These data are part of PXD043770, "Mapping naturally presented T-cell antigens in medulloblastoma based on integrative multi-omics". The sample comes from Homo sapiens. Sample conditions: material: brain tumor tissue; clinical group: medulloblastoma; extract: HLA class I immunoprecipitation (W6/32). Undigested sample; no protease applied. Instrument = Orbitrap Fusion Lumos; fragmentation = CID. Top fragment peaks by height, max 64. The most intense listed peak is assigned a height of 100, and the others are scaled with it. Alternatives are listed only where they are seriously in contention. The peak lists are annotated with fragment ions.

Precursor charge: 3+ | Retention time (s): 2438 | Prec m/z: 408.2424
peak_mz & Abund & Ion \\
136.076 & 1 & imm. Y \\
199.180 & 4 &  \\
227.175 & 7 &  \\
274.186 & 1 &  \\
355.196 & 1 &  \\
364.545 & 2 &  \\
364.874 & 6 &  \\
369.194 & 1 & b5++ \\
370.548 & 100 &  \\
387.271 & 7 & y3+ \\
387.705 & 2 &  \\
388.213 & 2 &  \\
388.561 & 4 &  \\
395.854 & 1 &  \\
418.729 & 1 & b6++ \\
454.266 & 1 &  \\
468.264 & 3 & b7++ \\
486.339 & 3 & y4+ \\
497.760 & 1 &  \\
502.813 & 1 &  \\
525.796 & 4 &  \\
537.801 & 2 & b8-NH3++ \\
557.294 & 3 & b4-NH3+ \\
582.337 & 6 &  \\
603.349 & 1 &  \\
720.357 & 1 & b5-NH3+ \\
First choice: RRFNYVVRL
Probability: 90%
Modifications: none
Molecular formula: C56H91N19O12
Monoisotopic mass: 1221.7095 Da
Precursor error: -3.3 ppm
Share of listed intensity explained: 13%
Cleavages seen: 3 of 8
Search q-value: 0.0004
From protein: F-box only protein 32 (FBXO32, Q969P5)
Protein positions: 117-125
Species: Homo sapiens
Order not shown by the fragments: R1-Y5, R8-L9